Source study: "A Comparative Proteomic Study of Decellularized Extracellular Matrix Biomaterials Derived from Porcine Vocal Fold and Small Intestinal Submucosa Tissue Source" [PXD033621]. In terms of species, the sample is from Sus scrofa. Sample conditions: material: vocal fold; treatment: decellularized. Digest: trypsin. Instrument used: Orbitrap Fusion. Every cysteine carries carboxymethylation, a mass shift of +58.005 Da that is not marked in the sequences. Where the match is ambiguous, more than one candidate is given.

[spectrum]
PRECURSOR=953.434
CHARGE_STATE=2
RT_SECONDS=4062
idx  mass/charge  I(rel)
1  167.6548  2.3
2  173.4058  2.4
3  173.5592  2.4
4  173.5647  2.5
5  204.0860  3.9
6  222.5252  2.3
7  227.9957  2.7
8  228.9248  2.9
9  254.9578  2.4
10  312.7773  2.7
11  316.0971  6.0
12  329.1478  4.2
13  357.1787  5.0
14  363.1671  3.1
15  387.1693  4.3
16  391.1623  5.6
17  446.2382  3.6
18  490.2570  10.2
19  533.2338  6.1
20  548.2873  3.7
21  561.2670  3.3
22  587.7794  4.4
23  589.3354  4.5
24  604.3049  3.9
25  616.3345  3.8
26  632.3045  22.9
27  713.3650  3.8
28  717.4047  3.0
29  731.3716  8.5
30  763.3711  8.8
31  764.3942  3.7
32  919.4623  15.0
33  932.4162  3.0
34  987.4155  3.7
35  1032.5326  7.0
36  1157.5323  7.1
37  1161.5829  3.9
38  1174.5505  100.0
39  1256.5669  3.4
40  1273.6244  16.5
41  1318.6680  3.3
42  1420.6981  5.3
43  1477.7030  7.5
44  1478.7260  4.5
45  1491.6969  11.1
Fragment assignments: 548.2873: y4; 763.3711: y7 +GGT; 919.4623: y9 +GV; 1032.5326: y10 +L; 1161.5829: y11 +E; 1491.6969: y14 +SEN; 316.0971: b3 +GPC; 987.4155: b9; 632.3045: y5-NH3
Leading candidate: GPCVSENELGVGGTSQWK
Posterior probability: 90%
Modified residues: only the fixed ones | Formula: C80H124N22O30S | Calculated mass: 1904.8574 Da | Backbone bonds with an ion: 7 of 17 | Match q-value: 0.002 | Observed mass: 1904.853 Da
Likely co-fragmented peptide: AAVDAGFVPNDMQVGQTGK [z=2] - 357.1787: b4; 731.3716: b8; 1174.5505: y11; 1273.6244: y12; 1477.7030: y14